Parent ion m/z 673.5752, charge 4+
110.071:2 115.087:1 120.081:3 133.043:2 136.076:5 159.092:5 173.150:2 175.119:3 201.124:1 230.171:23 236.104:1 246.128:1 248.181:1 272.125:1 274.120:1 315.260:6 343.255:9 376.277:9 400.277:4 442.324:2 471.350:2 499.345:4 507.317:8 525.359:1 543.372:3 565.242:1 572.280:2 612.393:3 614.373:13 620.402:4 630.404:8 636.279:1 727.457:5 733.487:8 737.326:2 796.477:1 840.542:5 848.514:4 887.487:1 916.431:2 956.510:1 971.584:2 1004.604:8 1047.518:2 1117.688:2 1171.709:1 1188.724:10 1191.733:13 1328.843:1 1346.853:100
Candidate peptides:
  [+229.1629]-LVTSPC[+57.0215]C[+57.0215]IVTSTYGWTANM[+15.9949]ER | secure
Calculated mass: 2690.2705 Da; Bond coverage: 11 of 20; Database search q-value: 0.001; Taxon: Homo sapiens
Ions assigned:
| m/z | ion |
|---|---|
| 133.043 | immonium C(cam) |
| 136.076 | immonium Y |
| 159.092 | immonium W |
| 175.119 | y1+ |
| 230.171 | cleaved tag |
| 274.120 | y4-H2O++ |
| 315.260 | a1+ |
| 343.255 | b1+ |
| 442.324 | b2+ |
| 525.359 | b3-H2O+ |
| 543.372 | b3+ |
| 565.242 | y4+ |
| 572.280 | y5-CH4SO+ |
| 612.393 | b4-H2O+ |
| 630.404 | b4+ |
| 636.279 | y5+ |
| 727.457 | b5+ |
| 737.326 | y6+ |
| 887.487 | b6+ |
| 916.431 | y8-CH4SO+ |
| 1047.518 | b7+ |

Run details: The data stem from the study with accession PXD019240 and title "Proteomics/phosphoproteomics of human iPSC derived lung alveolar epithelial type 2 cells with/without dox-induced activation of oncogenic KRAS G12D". This sample is of Homo sapiens origin. The proteins underwent trypsin digestion. The spectra were recorded on Q Exactive HF-X. Multiply charged fragments may be listed at their singly charged m/z, since the data were charge-deconvoluted.